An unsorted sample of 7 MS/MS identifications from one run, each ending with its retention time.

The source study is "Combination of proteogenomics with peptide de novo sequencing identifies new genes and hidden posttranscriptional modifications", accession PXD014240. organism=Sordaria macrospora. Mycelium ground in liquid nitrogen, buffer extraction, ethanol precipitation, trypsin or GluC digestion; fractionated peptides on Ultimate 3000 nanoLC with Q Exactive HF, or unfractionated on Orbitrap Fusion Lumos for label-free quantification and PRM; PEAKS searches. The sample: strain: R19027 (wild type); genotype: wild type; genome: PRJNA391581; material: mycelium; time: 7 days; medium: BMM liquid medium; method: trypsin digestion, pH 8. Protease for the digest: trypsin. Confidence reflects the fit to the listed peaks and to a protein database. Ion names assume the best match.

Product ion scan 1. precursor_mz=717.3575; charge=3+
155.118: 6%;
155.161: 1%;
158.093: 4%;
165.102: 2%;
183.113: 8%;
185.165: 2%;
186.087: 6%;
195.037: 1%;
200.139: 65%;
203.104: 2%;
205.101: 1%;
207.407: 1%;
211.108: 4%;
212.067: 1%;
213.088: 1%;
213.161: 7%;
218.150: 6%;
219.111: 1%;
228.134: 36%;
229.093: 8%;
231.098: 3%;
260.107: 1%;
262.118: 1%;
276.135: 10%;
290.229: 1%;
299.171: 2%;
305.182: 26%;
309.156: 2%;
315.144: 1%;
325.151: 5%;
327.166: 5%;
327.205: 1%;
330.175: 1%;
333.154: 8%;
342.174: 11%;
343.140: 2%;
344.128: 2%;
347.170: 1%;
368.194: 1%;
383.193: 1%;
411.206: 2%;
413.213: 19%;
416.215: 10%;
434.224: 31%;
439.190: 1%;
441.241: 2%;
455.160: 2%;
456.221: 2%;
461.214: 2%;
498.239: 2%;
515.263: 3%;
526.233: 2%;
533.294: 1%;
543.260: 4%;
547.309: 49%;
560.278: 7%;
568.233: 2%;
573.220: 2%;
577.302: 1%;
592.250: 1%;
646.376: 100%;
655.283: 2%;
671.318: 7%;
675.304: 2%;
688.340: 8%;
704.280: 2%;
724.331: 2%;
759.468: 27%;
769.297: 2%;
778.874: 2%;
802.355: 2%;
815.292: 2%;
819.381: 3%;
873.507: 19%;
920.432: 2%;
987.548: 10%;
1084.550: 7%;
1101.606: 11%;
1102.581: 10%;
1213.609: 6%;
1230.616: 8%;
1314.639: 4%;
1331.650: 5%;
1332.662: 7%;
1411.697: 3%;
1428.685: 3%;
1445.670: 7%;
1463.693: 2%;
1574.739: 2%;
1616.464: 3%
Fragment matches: 646.376 is y6; 200.139 is a2; 547.309 is y5; 228.134 is b2; 434.224 is y4; 759.468 is y7; 305.182 is y3; 873.507 is y8; 413.213 is b4; 342.174 is b3; 1101.606 is y10; 987.548 is y9; 276.135 is internal FQ; 416.215 is y4-H2O; 688.340 is b6; 1230.616 is y11; 333.154 is internal NAF; 229.093 is internal NN; 560.278 is b5; 671.318 is b6-NH3; 1084.550 is y10-NH3; 213.161 is internal IV; 186.087 is internal NA; 1213.609 is y11-NH3; 218.150 is y2; 325.151 is b3-NH3; 1314.639 is y12-NH3; 211.108 is b2-NH3; 543.260 is b5-NH3; 158.093 is internal NA-CO; 231.098 is internal TE; 819.381 is b7; 920.432 is b8; 461.214 is internal NAFQ; 203.104 is internal TE-CO; 802.355 is b7-NH3; 456.221 is internal NNNI; 299.171 is internal LNA; 185.165 is internal IV-CO; 327.205 is internal NIV; 260.107 is internal QM; 219.111 is internal AF; 347.170 is internal AFQ; 213.088 is internal TE-H2O
Call: NLNAFQMTENNNIVIESAK [almost certain, 99%]
tR = 64.0 min

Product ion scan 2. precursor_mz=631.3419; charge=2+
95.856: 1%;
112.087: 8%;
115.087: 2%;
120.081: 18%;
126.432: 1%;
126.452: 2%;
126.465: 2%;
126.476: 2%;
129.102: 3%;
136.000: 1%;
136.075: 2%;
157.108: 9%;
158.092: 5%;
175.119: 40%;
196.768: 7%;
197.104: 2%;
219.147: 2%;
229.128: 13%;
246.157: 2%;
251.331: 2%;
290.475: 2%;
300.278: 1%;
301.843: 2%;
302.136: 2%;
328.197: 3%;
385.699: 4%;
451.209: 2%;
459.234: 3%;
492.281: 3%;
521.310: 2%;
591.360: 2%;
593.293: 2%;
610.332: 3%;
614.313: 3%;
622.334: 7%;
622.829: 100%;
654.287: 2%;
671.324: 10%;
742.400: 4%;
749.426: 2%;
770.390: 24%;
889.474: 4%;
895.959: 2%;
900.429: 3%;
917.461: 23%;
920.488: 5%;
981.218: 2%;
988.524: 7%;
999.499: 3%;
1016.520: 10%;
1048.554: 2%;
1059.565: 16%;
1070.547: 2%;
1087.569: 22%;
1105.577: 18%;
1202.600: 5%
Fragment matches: 622.829 is p-NH3++; 175.119 is y1; 770.390 is b8; 917.461 is b9; 1087.569 is b11; 1105.577 is y11; 120.081 is imm. F; 1059.565 is a11; 229.128 is y2-NH3; 671.324 is b7; 1016.520 is b10; 157.108 is y1-H2O; 112.087 is imm. R-NH3; 622.334 is p-H2O++; 158.092 is y1-NH3; 920.488 is y9; 385.699 is b8++; 742.400 is a8; 328.197 is y3-NH3; 900.429 is b9-NH3; 459.234 is b9++; 999.499 is b10-NH3; 246.157 is y2; 1048.554 is y10; 197.104 is b2-NH3; 1070.547 is b11-NH3; 591.360 is y5; 749.426 is y7; 654.287 is b7-NH3
Call: RGQGNSAVFVAR [almost certain, 99%]
tR = 10.6 min

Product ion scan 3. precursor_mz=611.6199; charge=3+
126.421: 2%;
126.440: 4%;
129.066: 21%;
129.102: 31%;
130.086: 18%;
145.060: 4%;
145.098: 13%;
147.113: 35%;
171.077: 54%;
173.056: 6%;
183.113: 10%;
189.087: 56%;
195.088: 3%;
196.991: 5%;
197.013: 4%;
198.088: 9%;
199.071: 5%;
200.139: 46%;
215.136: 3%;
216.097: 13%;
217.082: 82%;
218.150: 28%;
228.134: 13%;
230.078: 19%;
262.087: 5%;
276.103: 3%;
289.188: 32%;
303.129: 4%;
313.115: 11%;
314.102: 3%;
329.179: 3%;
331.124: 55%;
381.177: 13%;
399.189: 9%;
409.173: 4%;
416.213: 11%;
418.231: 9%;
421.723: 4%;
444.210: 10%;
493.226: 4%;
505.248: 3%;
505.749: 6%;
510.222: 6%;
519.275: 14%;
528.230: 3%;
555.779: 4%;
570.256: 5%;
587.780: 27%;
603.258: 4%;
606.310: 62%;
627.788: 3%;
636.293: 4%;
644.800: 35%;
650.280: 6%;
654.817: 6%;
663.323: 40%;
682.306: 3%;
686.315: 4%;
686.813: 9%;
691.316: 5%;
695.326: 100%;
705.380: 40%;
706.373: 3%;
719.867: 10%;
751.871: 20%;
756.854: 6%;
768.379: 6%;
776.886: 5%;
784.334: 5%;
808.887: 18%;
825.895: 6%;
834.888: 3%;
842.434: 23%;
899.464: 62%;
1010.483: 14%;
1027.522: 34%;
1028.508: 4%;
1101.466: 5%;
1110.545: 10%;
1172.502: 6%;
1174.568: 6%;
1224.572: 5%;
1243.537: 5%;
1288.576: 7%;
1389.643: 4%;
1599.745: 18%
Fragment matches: 695.326 is y13++; 217.082 is b2; 899.464 is y9; 606.310 is y6; 189.087 is a2; 331.124 is b3; 200.139 is y2-H2O; 663.323 is y13-CH4SO++; 705.380 is y7; 147.113 is y1; 644.800 is y12++; 1027.522 is y10; 289.188 is y3; 129.102 is y1-H2O; 218.150 is y2; 587.780 is y11++; 842.434 is y8; 751.871 is y14++; 230.078 is internal DN; 130.086 is y1-NH3; 1599.745 is y15-NH3; 808.887 is y15++; 1010.483 is y10-NH3; 519.275 is y5; 145.098 is y3++; 216.097 is internal TN; 228.134 is internal NL; 416.213 is a4; 313.115 is b3-H2O; 719.867 is y14-CH4SO++; 444.210 is b4; 686.813 is y13-NH3++; 418.231 is y4; 198.088 is internal TN-H2O; 1174.568 is y11; 505.749 is y10-NH3++; 199.071 is b2-H2O; 776.886 is y15-CH4SO++; 262.087 is internal NM(ox); 636.293 is y12-NH3++; 686.315 is y13-H2O++; 421.723 is y8++; 1389.643 is y13; 555.779 is y11-CH4SO++; 303.129 is a3; 276.103 is internal M(ox)Q; 314.102 is b3-NH3; 528.230 is b5-NH3; 195.088 is internal GH
Call: TDNLTNM(ox)QGHVSTEAAK [almost certain, 99%]
tR = 10.4 min

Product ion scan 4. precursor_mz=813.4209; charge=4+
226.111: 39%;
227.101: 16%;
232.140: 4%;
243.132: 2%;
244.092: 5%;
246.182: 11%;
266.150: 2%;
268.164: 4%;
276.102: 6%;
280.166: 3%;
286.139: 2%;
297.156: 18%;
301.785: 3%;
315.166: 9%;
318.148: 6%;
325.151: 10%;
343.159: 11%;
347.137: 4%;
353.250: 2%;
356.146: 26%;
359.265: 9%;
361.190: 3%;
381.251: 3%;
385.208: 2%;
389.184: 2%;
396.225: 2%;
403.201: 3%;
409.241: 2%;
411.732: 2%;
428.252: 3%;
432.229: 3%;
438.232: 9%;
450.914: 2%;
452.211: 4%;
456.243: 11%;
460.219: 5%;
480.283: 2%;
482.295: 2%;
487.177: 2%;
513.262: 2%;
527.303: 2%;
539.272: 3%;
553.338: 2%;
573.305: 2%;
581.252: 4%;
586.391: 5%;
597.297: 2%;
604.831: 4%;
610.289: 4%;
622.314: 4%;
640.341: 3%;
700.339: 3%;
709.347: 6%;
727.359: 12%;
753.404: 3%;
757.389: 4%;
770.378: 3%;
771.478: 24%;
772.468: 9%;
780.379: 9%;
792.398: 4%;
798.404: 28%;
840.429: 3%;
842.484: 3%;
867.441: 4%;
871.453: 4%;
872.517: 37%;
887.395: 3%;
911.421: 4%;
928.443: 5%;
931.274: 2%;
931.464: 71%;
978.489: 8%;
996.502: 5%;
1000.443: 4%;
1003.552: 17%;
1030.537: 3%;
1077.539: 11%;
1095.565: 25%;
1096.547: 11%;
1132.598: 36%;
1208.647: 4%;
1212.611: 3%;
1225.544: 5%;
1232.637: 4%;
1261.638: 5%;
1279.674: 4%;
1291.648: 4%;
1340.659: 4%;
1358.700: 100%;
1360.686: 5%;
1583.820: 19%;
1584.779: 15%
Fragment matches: 1358.700 is y12; 872.517 is y8; 1132.598 is y10; 798.404 is b9; 356.146 is internal PEE; 1095.565 is b12; 771.478 is y7; 1583.820 is y14; 1003.552 is y9; 227.101 is internal PE; 727.359 is b8; 1077.539 is b12-H2O; 246.182 is y2; 456.243 is b5; 343.159 is b4; 325.151 is b4-H2O; 315.166 is a4; 359.265 is y3; 780.379 is b9-H2O; 438.232 is b5-H2O; 978.489 is b11-H2O; 318.148 is internal M(ox)GL; 276.102 is internal AM(ox)G; 709.347 is b8-H2O; 1360.686 is y26-H2O++; 1261.638 is y11; 586.391 is y5; 996.502 is b11; 244.092 is b3; 581.252 is internal PQPEE; 1279.674 is b14; 610.289 is b7-H2O; 268.164 is internal VAP; 452.211 is internal PQPE; 347.137 is internal AAM(ox)G; 792.398 is y14++; 1208.647 is b13; 622.314 is y11-H2O++; 428.252 is y8-NH3++; 840.429 is y15-NH3++; 403.201 is internal LAAM(ox); 513.262 is b6; 385.208 is internal VLGD; 286.139 is internal LGD; 396.225 is internal GLPQ; 389.184 is internal AM(ox)GL; 482.295 is internal PTVLA
Call: EGGVLGDVAPTVLAAM(ox)GLPQPEEMTGQNLLVK [almost certain, 99%]
tR = 99.9 min

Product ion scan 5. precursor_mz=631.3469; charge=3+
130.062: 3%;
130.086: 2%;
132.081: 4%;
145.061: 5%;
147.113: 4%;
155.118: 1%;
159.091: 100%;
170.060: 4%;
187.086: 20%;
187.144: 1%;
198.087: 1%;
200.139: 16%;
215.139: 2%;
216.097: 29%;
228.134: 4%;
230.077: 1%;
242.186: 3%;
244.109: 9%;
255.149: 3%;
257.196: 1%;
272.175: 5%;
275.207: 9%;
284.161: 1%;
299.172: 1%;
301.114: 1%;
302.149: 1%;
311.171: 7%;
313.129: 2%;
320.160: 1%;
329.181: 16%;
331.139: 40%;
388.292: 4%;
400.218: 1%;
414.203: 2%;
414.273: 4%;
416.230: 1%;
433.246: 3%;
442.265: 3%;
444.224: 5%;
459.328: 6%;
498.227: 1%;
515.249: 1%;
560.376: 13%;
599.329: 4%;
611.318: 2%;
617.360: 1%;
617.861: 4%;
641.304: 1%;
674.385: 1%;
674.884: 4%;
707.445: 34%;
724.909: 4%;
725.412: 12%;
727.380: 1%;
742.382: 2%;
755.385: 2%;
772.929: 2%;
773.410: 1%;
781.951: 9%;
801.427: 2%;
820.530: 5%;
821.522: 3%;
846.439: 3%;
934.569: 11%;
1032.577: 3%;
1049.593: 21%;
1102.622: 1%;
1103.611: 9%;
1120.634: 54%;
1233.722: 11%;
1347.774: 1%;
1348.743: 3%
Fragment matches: 159.091 is imm. W; 1120.634 is y10; 331.139 is b3; 707.445 is y6; 216.097 is internal TN; 1049.593 is y9; 200.139 is internal NI-CO; 329.181 is internal LTN; 560.376 is y5; 934.569 is y8; 1233.722 is y11; 1103.611 is y10-NH3; 244.109 is internal GW; 275.207 is y2; 311.171 is internal LTN-H2O; 459.328 is y4; 145.061 is b2; 820.530 is y7; 272.175 is y5-NH3++; 444.224 is b4; 228.134 is internal NI; 388.292 is y3; 147.113 is y1; 724.909 is y13++; 414.273 is internal TALK; 1032.577 is y9-NH3; 433.246 is internal IFTA; 242.186 is internal LK; 442.265 is internal LTNI; 130.086 is y1-NH3; 215.139 is internal LT; 772.929 is y14-NH3++; 313.129 is b3-H2O; 617.360 is y11++; 299.172 is internal NIA; 302.149 is internal FTA-H2O; 1102.622 is y10-H2O; 187.144 is internal LT-CO; 230.077 is internal DN; 198.087 is internal TN-H2O; 257.196 is y2-H2O; 301.114 is internal ADN; 641.304 is b6-H2O; 400.218 is internal TNIA; 674.385 is y12++; 1347.774 is y12; 416.230 is a4; 320.160 is internal FTA
Call: SGWLTNIADNIFTALKK [almost certain, 99%]
tR = 94.1 min

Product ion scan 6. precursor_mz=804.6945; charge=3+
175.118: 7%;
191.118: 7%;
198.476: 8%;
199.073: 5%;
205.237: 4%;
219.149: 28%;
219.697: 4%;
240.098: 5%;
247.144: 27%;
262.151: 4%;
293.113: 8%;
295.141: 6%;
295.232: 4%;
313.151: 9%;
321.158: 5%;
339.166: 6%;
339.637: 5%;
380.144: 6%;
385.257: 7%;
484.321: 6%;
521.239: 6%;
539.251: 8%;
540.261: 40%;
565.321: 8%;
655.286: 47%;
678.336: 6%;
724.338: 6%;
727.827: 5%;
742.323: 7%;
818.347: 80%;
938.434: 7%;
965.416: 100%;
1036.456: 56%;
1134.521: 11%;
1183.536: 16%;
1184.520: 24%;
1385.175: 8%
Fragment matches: 965.416 is y7; 818.347 is y6; 1036.456 is y8; 655.286 is y5; 540.261 is y4; 219.149 is a2; 247.144 is b2; 1183.536 is y9; 313.151 is internal PSQ; 293.113 is internal YE; 539.251 is b4; 175.118 is y1; 295.141 is internal PSQ-H2O; 521.239 is b4-H2O; 262.151 is y2
Call: FVYEFGSSPSQFAFYDFMSR [almost certain, 99%]
tR = 100.0 min

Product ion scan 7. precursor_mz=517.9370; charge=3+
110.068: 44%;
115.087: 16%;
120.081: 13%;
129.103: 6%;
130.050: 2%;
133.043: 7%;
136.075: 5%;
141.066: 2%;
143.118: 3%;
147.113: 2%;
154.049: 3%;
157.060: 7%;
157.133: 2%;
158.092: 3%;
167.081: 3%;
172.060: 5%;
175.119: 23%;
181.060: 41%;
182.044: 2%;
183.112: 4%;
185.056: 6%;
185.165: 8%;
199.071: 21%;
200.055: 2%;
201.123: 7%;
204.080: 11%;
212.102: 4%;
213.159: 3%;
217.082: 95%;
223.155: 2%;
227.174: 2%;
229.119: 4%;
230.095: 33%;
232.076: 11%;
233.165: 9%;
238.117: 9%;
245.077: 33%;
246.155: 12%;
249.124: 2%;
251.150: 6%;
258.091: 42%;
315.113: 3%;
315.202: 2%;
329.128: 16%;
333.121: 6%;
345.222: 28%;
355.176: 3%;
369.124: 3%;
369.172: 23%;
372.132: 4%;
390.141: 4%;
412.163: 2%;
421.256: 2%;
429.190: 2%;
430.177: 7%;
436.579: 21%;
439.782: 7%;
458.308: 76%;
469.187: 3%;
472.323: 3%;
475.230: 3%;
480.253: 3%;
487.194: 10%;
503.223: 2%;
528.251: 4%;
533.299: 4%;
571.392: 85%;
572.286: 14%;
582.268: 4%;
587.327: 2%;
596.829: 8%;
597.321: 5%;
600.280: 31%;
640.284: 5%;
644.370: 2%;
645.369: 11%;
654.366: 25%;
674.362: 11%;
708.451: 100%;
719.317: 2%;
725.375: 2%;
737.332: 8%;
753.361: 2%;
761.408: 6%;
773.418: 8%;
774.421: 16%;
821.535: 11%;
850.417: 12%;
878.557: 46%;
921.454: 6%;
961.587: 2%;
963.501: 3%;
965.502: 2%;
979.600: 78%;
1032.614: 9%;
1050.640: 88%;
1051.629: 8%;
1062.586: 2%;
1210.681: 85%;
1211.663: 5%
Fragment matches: 708.451 is y6; 217.082 is a2; 1050.640 is y10; 571.392 is y5; 1210.681 is y11; 979.600 is y9; 458.308 is y4; 878.557 is y8; 258.091 is internal PC(cam); 230.095 is internal PC(cam)-CO; 245.077 is b2; 600.280 is internal PC(cam)ATGI; 345.222 is y3; 654.366 is y12++; 175.119 is y1; 436.579 is y12+++; 329.128 is internal PC(cam)A; 246.155 is y2; 232.076 is internal C(cam)A; 204.080 is internal C(cam)A-CO; 821.535 is y7; 487.194 is internal PC(cam)ATG; 596.829 is y11-H2O++; 185.165 is internal LV-CO; 430.177 is internal PC(cam)AT; 133.043 is imm. C(cam); 439.782 is y8++; 251.150 is internal IH; 333.121 is internal C(cam)AT; 597.321 is y11-NH3++; 390.141 is internal C(cam)ATG; 158.092 is y1-NH3; 213.159 is internal LV; 315.113 is internal C(cam)AT-H2O; 421.256 is internal GIHL; 223.155 is internal IH-CO; 961.587 is y9-H2O; 227.174 is internal LL
Call: DEPC(cam)ATGIHLLVAR [almost certain, 99%]
tR = 52.4 min